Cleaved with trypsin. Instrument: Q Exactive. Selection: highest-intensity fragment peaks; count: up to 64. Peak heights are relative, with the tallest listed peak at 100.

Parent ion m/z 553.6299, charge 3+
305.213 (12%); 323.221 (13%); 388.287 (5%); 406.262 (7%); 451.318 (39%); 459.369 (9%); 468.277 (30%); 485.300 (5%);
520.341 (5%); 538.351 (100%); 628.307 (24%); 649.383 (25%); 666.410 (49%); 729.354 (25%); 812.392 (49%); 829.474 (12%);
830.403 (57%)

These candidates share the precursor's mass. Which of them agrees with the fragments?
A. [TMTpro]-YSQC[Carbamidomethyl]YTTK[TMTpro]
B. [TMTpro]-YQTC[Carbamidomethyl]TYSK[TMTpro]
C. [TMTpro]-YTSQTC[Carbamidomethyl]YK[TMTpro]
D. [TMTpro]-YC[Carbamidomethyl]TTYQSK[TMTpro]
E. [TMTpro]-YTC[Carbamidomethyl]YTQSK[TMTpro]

D, i.e. [TMTpro]-YC[Carbamidomethyl]TTYQSK[TMTpro].

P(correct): 99%
Identified fragments: y2+ at 538.351 | b4+ at 830.403 | y3+ at 666.410 | b4-H2O+ at 812.392 | y1+ at 451.318 | b1+ at 468.277 | b3+ at 729.354 | y3-NH3+ at 649.383 | b2+ at 628.307 | y4+ at 829.474 | tag ion at 305.213 | y2-H2O+ at 520.341